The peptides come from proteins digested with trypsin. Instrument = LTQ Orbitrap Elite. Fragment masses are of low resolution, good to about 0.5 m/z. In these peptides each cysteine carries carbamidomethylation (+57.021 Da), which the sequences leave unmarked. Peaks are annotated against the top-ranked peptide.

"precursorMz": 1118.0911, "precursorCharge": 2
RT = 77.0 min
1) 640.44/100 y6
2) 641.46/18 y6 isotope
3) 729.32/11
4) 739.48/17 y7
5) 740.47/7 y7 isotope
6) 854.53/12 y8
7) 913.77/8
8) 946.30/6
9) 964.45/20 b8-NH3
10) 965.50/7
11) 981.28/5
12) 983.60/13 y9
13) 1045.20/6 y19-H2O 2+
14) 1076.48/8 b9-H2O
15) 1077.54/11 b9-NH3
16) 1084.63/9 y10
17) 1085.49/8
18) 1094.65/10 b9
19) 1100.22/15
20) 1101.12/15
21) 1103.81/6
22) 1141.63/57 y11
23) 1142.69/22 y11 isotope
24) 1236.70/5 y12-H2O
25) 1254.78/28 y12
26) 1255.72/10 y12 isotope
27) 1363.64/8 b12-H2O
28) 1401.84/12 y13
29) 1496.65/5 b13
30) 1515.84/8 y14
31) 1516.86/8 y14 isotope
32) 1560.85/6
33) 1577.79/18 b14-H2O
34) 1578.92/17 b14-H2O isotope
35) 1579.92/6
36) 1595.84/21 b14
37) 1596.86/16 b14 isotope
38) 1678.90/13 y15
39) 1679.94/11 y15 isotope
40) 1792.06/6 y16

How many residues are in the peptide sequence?
Length: 20 residues.

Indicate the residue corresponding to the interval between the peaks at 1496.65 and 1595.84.
The difference is 99.19, which corresponds to valine (V), residue mass 99.07.

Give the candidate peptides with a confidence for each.
QVESIYNFLGTEDVPVLGVR - 99%